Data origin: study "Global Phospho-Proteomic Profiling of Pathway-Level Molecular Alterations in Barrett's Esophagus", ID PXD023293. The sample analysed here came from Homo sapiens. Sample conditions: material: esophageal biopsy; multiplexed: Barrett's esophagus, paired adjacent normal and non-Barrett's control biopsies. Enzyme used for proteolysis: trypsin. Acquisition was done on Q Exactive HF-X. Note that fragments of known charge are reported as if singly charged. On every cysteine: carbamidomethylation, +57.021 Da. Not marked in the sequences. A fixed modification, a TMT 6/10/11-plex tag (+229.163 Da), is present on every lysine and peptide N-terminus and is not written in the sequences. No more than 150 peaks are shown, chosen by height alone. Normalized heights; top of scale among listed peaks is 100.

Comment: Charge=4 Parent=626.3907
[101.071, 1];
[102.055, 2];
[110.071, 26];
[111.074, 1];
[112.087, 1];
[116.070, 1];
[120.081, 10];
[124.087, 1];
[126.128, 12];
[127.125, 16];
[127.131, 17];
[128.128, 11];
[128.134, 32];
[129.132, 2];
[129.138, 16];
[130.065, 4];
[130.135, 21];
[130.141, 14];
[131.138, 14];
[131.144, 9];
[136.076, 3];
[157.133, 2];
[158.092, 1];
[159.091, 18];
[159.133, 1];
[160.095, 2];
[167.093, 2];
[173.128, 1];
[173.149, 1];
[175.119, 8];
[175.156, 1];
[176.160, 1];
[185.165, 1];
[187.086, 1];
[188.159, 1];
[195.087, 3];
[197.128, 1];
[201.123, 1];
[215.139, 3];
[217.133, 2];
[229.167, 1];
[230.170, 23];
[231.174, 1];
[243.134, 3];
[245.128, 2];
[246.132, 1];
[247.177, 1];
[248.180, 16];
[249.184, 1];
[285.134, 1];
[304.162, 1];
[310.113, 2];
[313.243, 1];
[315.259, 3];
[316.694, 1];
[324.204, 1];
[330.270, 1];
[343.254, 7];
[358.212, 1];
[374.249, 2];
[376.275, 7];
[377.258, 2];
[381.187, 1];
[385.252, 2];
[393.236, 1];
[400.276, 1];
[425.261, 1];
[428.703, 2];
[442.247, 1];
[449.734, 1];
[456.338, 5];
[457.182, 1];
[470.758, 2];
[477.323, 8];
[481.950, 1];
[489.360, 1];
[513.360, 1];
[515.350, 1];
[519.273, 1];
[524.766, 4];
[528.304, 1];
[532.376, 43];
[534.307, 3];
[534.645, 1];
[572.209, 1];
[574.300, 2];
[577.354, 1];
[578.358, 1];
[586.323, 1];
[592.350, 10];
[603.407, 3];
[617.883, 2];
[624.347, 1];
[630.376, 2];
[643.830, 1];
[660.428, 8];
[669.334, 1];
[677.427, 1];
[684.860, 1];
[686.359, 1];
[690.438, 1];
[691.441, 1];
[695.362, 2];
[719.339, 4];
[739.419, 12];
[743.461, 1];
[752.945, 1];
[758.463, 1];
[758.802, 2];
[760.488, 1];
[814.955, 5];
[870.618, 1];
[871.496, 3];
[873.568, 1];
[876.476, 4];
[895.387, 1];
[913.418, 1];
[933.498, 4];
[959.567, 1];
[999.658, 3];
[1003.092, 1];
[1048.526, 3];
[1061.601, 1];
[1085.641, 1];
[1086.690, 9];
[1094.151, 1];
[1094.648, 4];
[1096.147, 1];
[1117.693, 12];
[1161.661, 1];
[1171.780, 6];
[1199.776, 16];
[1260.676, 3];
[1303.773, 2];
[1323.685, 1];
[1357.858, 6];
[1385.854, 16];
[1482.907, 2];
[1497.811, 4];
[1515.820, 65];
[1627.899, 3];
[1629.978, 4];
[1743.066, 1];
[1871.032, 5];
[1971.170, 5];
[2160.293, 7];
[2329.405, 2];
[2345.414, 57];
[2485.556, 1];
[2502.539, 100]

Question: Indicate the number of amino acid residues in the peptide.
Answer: 15 residues.

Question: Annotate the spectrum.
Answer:
175.12	y1
532.38	y2
324.20	y3^2
760.49	y4
873.57	y5
1117.69	y7
1303.77	y8
2160.29	y14
343.25	b1
400.28	b2
513.36	b3
870.62	b4
999.66	b5
1086.69	b6
1199.78	b7
1385.85	b8
1482.91	b9
1629.98	b10
1743.07	b11
1971.17	b13
158.09	y1-17
515.35	y2-17
630.38	y3-17
743.46	y4-17
315.26	a1
1171.78	a7
1357.86	a8
2502.54	parent
358.21	internal PFL
586.32	internal PFLID
102.06	imm(E)
112.09	imm(R-17)
120.08	imm(F)
159.09	imm(W)
230.17	cleaved tag
126.13	tag reporter
127.13	tag reporter
127.13	tag reporter
128.13	tag reporter
128.13	tag reporter
129.13	tag reporter
129.14	tag reporter
130.14	tag reporter
130.14	tag reporter
131.14	tag reporter
131.14	tag reporter
160.10	imm(W)+i
231.17	cleaved tag+i

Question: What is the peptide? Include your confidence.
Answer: IGIKESLWPFLIDKR (confident, 99%)

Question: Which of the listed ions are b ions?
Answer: b1, b2, b3, b4, b5, b6, b7, b8, b9, b10, b11 and b13.